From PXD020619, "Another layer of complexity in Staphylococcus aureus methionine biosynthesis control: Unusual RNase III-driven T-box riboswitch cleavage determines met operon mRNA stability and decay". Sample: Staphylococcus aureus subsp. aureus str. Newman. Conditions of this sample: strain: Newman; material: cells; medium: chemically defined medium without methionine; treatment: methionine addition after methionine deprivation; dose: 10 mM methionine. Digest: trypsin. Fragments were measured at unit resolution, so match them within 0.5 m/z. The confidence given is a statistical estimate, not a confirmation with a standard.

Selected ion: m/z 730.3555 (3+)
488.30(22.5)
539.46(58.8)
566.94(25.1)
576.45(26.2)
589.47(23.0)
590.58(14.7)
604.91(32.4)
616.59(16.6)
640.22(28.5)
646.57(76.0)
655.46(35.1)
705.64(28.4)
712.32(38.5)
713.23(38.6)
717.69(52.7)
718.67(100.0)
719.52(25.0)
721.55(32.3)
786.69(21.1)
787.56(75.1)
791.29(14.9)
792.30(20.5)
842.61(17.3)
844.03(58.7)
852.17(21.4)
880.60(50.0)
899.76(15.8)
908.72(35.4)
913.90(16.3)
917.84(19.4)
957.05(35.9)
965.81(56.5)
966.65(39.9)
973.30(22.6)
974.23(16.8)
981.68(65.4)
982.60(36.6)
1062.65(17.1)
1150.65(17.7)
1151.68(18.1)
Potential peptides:
  LLEHFHEGNMTYQTPMIK | 50%
  LLEHFHEGNMTYQTPMLK | 50%
Ions assigned under the best match: y4 at 488.30, y5 +T at 589.47, y6 +Q at 717.69, y7 +Y at 880.60, y8 +T at 981.68, y15^2+ at 917.84, b9^2+ at 539.46, b10^2+ +M at 604.91, b16^2+ at 965.81, y16-H2O^2+ at 973.30, b14-H2O^2+ at 842.61, b11^2+ or y16^3+ at 655.46, y8 iso1 at 982.60